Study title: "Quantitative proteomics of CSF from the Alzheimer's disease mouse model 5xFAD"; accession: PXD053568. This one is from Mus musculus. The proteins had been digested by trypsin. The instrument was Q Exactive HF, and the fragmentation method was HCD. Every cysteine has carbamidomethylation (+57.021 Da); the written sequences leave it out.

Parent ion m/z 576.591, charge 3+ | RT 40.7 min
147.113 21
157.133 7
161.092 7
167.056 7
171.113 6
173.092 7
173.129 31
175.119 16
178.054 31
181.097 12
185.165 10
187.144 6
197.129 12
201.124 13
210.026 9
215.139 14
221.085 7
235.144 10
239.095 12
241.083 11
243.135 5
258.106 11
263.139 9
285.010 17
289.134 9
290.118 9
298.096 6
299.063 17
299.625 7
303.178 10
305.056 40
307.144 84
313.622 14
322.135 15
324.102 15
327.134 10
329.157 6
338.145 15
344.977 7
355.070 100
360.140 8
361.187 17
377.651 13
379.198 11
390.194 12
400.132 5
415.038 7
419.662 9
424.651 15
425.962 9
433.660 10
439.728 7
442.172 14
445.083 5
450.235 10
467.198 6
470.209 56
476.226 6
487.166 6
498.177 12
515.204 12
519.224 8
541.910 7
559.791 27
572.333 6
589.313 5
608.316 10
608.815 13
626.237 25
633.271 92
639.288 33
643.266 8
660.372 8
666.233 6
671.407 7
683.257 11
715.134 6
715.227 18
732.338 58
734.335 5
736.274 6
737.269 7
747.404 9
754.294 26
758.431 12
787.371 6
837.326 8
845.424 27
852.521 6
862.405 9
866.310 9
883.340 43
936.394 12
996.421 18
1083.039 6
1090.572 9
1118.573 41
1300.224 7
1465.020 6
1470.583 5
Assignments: {"147.113": "y1", "173.092": "a2", "289.134": "y2-H2O", "290.118": "y2-NH3", "307.144": "y2", "313.622": "b5(2+)", "338.145": "b3", "377.651": "b6(2+)", "433.660": "b7-NH3(2+)", "442.172": "b7(2+)", "470.209": "y3", "487.166": "internal YYC", "498.177": "b4", "626.237": "b5", "633.271": "y4", "732.338": "y5", "737.269": "b6-NH3", "754.294": "b6", "845.424": "y6", "866.310": "b7-NH3", "883.340": "b7", "996.421": "b8"}
Peptide call: AEHCQQELVYYCK
Probability correct: 99%
Modifications: only the fixed ones
Elemental formula: C74H110N20O24S2
Monoisotopic mass: 1726.7443 Da
Explained intensity: 38%
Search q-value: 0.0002
Taxon: Mus musculus